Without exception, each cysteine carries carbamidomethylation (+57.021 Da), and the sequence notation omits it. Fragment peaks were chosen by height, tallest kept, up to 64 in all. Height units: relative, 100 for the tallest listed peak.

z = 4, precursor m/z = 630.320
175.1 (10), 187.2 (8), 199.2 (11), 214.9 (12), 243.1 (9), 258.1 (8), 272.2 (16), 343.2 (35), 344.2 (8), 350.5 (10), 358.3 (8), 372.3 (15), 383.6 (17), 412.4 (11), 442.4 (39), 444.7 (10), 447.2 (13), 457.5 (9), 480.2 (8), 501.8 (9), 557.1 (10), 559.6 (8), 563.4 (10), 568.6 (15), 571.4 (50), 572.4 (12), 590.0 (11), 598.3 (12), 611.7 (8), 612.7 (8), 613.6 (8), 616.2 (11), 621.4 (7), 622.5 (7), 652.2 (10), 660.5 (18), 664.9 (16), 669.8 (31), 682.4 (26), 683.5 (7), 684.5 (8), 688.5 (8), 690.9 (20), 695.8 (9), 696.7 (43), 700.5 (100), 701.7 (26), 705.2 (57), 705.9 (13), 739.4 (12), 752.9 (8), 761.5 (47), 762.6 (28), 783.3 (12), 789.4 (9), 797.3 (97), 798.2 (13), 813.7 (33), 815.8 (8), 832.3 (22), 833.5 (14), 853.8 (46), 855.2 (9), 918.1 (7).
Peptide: ETPHPSHYSVSDALALIEEVAPR
Assignment confidence: 0.99
Calculated mass: 2517.2500 Da | Explained intensity: 52% | Cleavages seen: 12 of 22 | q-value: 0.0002 | Neutral mass: 2517.251 Da | Order taken from the database: E1-V10, A15-L16
Peak identities: y6 at 700.5; y22 3+ or b15 2+ at 797.3; b13 2+ at 705.2; y5 at 571.4; b14 2+ at 761.5; b16 2+ at 853.8; y4 at 442.4; y3 at 343.2; b12 2+ at 669.8; y6-H2O at 682.4; b12-H2O 2+ at 660.5; y2 at 272.2; b10 2+ at 568.6; y5 iso1 at 572.4; y1 at 175.1; b11 2+ at 611.7; a6 at 621.4; y6-H2O iso1 at 683.5

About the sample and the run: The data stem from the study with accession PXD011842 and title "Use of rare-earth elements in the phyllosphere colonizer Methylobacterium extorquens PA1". The sample was obtained from Methylorubrum extorquens PA1. Recorded for this sample: strain: PA1; material: bacterial cells. Digestion: trypsin. Instrument and fragmentation method: Orbitrap Fusion, HCD. Fragment masses are of low resolution, good to about 0.5 m/z.